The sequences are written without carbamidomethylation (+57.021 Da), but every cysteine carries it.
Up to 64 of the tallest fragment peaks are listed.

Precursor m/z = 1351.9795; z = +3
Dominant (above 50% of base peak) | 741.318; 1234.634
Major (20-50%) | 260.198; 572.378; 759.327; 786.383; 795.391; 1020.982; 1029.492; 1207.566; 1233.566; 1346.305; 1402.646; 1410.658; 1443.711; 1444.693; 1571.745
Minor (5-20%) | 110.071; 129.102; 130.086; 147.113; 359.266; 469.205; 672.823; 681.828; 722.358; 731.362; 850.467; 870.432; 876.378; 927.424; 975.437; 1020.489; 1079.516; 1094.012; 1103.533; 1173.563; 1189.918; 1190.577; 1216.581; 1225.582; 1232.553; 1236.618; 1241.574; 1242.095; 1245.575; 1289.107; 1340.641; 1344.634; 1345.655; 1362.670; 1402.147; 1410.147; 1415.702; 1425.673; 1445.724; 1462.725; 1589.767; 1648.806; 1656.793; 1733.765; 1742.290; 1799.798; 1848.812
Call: QATADRDPAGLQHVQPAGQDFSASGWQPGTEYDNVVLK - probable
Modified residues: none; Mass error: -2.1 ppm; Bonds covered: 7 of 37; Protein's organism: Homo sapiens; Measured neutral mass: 4052.917 Da; Order taken from the database: Q1-D7, P8-Q27, P28-E31, Y32-D33, N34-V35
What each peak is:
| m/z | ion |
|---|---|
| 1234.63 | y11 |
| 741.32 | b7-NH3 |
| 786.38 | b15-NH3^2 |
| 572.38 | y5 |
| 1410.66 | b27^2 |
| 1346.31 | parent-NH3^3 |
| 1571.75 | b15-NH3 |
| 1207.57 | b12-NH3 |
| 260.20 | y2 |
| 1443.71 | b14-NH3 |
| 1020.98 | b20-NH3^2 iso1 |
| 1402.65 | b27-NH3^2 iso1 |
| 722.36 | b14-NH3^2 |
| 359.27 | y3 |
| 672.82 | b13-NH3^2 |
| 147.11 | y1 |
| 1345.66 | y12-NH3 |
| 1648.81 | y31^2 |
| 1079.52 | b11-NH3 |
| 1020.49 | b20-NH3^2 |
| 130.09 | y1-NH3 |
| 870.43 | b17-NH3^2 |
| 1344.63 | b13-NH3 |
| 1094.01 | b21-NH3^2 |
| 129.10 | y1-H2O |
| 110.07 | H immonium |
| 1402.15 | b27-NH3^2 |
| 850.47 | y7 |
| 469.21 | b5-H2O |
| 1289.11 | y24-NH3^2 |

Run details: This sample is of Homo sapiens origin. Digestion was done with trypsin. Fragmentation | HCD.